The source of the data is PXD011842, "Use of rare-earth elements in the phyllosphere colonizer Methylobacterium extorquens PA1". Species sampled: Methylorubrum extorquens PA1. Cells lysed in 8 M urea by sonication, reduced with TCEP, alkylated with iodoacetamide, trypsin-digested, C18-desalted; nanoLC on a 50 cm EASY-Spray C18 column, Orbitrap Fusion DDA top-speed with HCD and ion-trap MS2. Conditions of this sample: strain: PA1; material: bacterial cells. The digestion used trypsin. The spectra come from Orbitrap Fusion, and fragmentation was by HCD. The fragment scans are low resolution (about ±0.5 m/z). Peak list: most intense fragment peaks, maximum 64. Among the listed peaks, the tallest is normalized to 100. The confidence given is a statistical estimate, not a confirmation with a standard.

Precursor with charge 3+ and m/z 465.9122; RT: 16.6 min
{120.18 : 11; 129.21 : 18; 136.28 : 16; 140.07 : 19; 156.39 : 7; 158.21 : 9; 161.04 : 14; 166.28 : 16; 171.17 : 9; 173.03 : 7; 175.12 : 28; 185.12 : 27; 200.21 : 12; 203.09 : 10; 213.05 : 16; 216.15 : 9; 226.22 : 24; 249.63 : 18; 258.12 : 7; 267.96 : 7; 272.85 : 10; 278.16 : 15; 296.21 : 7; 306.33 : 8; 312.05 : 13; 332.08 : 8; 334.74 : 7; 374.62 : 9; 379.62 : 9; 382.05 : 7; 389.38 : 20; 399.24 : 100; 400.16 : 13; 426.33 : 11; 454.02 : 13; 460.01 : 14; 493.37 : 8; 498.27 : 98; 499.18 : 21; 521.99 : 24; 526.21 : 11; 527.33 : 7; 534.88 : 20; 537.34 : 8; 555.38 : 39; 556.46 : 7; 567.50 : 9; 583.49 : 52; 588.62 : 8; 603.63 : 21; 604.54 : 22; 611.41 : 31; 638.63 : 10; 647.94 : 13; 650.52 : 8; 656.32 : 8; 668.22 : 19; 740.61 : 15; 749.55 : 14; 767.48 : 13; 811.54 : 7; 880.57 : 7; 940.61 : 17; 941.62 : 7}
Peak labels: 399.24: y3, 498.27: y4, 583.49: y10^2, 611.41: y5, 175.12: y1, 499.18: y4 isotope, 534.88: y9^2, 249.63: y4^2, 940.61: y8, 460.01: parent-18^3, 400.16: y3 isotope, 200.21: y3^2, 203.09: a2, 306.33: y5^2, 656.32: b6, 811.54: y7, 941.62: y8 isotope, 880.57: b8-18
Possible identities:
  ETPKEAEIVSHR, probability 99%
Error: -0.4 ppm; Explained intensity: 44%; Bonds covered: 9 of 11